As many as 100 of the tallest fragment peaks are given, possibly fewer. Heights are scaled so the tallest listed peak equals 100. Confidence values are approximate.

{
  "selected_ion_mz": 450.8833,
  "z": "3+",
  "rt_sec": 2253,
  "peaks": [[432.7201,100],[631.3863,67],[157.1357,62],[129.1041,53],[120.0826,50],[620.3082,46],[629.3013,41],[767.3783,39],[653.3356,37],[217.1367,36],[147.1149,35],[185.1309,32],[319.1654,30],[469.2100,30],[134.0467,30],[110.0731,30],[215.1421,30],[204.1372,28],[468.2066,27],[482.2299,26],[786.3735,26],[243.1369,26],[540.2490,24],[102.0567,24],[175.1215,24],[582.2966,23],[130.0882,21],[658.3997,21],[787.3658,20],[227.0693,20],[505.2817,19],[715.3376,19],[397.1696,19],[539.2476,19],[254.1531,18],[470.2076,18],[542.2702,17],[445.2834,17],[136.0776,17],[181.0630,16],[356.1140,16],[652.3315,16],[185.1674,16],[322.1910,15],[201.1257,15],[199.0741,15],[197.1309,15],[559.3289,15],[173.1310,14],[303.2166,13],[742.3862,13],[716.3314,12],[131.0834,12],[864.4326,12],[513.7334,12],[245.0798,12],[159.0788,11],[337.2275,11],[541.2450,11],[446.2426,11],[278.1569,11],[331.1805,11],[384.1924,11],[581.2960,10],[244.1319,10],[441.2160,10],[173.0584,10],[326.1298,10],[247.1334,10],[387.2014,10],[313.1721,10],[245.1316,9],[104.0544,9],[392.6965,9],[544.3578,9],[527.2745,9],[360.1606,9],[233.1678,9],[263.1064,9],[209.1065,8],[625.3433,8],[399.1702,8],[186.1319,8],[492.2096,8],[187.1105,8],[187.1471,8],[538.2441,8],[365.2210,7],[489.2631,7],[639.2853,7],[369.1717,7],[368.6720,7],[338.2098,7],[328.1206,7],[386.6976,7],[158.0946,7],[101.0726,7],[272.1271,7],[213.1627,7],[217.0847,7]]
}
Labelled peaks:
147.11,y1+ +K
303.22,y2+ +R
505.28,y4+ +SD
620.31,y5+ +D
767.38,y6+ +F
384.19,y6++
864.43,y7+ +P
432.72,y7++
489.26,y8++ +L
245.08,b2+ +ED
129.10,y1-H2O+
130.09,y1-NH3+
227.07,b2-H2O+
356.11,b3-H2O+
102.06,a1+
217.08,a2+
360.16,internal PFD
120.08,imm. F
Candidate peptides: {"EDELPFDSDRK": "99%"}
Mods: none
Mass error: +13.4 ppm
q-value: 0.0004
Residues the ladder does not order: E1-D2, S8-D9

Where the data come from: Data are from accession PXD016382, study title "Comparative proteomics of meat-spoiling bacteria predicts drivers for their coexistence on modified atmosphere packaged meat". Sample conditions: material: bacterial cells; medium: meat simulation medium; time: exponential growth phase. Proteins were proteolysed with trypsin. Instrument and fragmentation method: Q Exactive HF-X, HCD.